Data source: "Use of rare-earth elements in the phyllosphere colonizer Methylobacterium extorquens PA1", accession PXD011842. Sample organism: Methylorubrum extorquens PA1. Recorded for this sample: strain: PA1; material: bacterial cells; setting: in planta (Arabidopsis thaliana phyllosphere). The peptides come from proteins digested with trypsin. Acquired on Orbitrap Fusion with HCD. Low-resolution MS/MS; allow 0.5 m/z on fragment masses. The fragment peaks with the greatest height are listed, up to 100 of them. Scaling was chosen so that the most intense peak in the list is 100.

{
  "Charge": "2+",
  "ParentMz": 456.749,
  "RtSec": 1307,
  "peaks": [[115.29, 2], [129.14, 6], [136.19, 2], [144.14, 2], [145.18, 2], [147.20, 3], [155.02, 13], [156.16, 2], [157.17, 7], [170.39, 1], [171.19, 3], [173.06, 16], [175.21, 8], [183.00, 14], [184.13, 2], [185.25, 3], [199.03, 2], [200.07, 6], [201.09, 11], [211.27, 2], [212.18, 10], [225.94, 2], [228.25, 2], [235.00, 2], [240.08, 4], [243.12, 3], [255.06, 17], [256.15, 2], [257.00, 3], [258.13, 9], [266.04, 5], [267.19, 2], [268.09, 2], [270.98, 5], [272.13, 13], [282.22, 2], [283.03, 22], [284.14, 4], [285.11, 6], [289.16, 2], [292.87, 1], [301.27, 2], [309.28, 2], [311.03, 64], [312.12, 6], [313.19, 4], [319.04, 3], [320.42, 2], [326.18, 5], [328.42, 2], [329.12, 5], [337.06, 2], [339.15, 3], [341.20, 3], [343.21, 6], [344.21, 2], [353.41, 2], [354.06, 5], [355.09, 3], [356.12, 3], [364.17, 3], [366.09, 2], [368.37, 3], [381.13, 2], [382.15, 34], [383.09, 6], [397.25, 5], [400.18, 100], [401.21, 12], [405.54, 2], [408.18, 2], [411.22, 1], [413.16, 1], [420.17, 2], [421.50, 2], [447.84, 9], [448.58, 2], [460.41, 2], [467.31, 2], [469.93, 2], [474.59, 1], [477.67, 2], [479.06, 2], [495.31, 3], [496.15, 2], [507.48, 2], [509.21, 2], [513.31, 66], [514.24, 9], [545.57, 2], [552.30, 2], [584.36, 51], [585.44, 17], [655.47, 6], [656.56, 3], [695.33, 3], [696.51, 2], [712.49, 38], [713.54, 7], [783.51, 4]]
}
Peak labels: 173.06 is a2+, 175.21 is y1+, 183.00 is b2-H2O+, 201.09 is b2+, 240.08 is b3-H2O+, 255.06 is y2-NH3+, 258.13 is b3+, 272.13 is y2+, 311.03 is b4-H2O+, 326.18 is y3-NH3+, 329.12 is b4+, 343.21 is y3+, 382.15 is b5-H2O+ or y4-H2O+, 400.18 is b5+ or y4+, 447.84 is p-H2O++, 513.31 is y5+, 514.24 is y5+ 13C, 584.36 is y6+, 585.44 is y6+ 13C, 655.47 is y7+, 656.56 is y7+ 13C, 712.49 is y8+, 713.54 is y8+ 13C, 783.51 is y9+
Best hit: EAGAALGAPR
Confidence: 99%
Elemental formula: C38H65N13O13; Monoisotopic mass: 911.4825 Da; Share of listed intensity explained: 68%; Cleavages seen: 8 of 9; Measured neutral mass: 911.483 Da